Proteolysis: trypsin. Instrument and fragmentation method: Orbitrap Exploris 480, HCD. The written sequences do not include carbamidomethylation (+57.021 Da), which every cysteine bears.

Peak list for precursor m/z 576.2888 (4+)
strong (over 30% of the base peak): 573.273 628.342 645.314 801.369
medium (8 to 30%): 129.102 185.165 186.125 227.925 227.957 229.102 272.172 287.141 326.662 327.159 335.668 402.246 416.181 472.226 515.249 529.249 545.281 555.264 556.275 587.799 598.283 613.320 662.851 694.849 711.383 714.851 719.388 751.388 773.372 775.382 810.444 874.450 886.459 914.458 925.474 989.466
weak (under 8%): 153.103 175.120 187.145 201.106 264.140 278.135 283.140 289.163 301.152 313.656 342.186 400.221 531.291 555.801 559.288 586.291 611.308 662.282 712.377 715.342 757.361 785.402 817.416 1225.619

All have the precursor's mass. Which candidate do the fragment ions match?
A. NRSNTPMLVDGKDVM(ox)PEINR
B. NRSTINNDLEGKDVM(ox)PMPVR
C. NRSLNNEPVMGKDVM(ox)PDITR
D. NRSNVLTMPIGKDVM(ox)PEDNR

A, namely NRSNTPMLVDGKDVM(ox)PEINR.

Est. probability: 99%
Fragment ions: 175.120 = y(1)+ | 186.125 = internal GK | 201.106 = internal PM-CO | 229.102 = internal PM | 278.135 = b(5)-H2O++ | 287.141 = b(5)++ | 289.163 = y(2)+ | 301.152 = internal DGK | 326.662 = b(6)-H2O++ | 327.159 = b(6)-NH3++ | 335.668 = b(6)++ | 342.186 = internal PML | 400.221 = internal VDGK | 402.246 = y(3)+ | 416.181 = internal DGKD | 472.226 = b(4)+ | 531.291 = y(4)+ | 545.281 = a(5)+ | 555.264 = b(5)-H2O+ | 555.801 = y(10)-CH4SO++ | 559.288 = y(9)++ | 573.273 = b(5)+ | 587.799 = y(10)++ | 628.342 = y(5)+ | 645.314 = y(11)++ | 662.851 = y(12)-CH4SO++ | 694.849 = y(12)++ | 711.383 = y(6)-CH4SO+ | 714.851 = b(13)++ | 719.388 = y(13)-CH4SO++ | 751.388 = y(13)++ | 757.361 = y(6)-H2O+ | 773.372 = a(7)+ | 775.382 = y(6)+ | 801.369 = b(7)+ | 810.444 = y(7)-CH4SO+ | 874.450 = y(7)+ | 886.459 = a(8)+ | 914.458 = b(8)+ | 925.474 = y(8)-CH4SO+ | 989.466 = y(8)+ | 1225.619 = y(11)-CH4SO+